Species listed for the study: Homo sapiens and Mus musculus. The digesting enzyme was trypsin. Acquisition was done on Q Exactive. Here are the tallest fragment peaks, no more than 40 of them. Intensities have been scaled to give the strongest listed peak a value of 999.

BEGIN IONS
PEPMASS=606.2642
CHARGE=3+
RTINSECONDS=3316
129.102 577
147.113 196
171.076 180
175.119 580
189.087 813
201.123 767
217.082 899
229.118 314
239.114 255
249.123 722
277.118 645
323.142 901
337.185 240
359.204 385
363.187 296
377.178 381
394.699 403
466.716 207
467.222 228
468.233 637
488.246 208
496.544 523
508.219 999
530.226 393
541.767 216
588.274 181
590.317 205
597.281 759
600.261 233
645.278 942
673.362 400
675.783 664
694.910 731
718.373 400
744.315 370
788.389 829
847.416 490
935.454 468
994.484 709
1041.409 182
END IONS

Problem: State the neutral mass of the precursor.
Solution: Computed: 1815.771 Da. Method: (m/z − 1.00728) × 3.

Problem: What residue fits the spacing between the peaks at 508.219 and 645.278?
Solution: gap=137.059; residue=histidine (H); residue mass=137.059

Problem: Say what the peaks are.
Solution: y1 at 175.119 | a2 at 201.123 | b2 at 229.118 | y5²⁺ at 323.142 | y3 at 377.178 | y8²⁺ at 466.716 | b4 at 467.222 | y13³⁺ at 496.544 | y4 at 508.219 | y14³⁺ at 530.226 | precursor-H2O³⁺ at 600.261 | y5 at 645.278 | y12²⁺ at 675.783 | y13²⁺ at 744.315 | b10-H2O at 1041.409

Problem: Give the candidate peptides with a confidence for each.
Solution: DLTHSDSESSLHMSDR
Estimated confidence: 99%
Other candidates: none
Likely interfering peptide: SEFEQNLSEK, 2+, precursor 605.78. Ions: y1 at 147.113 | b2 at 217.082 | y3 at 363.187 | y5 at 590.317 | y6 at 718.373 | y7 at 847.416 | y8 at 994.484